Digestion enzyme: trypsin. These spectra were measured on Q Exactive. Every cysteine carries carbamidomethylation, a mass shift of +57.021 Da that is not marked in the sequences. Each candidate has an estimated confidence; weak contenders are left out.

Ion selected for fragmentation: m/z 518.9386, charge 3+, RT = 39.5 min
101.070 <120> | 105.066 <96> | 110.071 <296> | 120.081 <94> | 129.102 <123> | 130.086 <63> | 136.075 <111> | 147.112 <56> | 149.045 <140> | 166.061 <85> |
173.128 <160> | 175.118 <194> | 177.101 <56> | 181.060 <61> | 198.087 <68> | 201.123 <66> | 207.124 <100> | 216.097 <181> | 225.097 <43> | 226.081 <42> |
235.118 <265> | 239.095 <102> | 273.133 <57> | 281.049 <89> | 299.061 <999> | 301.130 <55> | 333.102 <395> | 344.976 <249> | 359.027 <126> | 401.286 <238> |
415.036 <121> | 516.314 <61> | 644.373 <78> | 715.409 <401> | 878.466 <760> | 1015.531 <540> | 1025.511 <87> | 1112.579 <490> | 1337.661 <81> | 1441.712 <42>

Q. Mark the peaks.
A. {"175.118": "y1", "401.286": "y3", "516.314": "y4", "644.373": "y5", "715.409": "y6", "878.466": "y7", "1015.531": "y8", "1112.579": "y9", "1441.712": "y12", "201.123": "b2", "1337.661": "y11-NH3", "173.128": "a2", "198.087": "internal-SQ-H2O", "207.124": "internal-PH-CO", "216.097": "internal-SQ", "235.118": "internal-PH", "273.133": "internal-HY-CO", "301.130": "internal-HY", "101.070": "immonium Q", "110.071": "immonium H", "136.075": "immonium Y"}

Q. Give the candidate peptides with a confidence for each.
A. LSQNPHYAQDLIR - very strong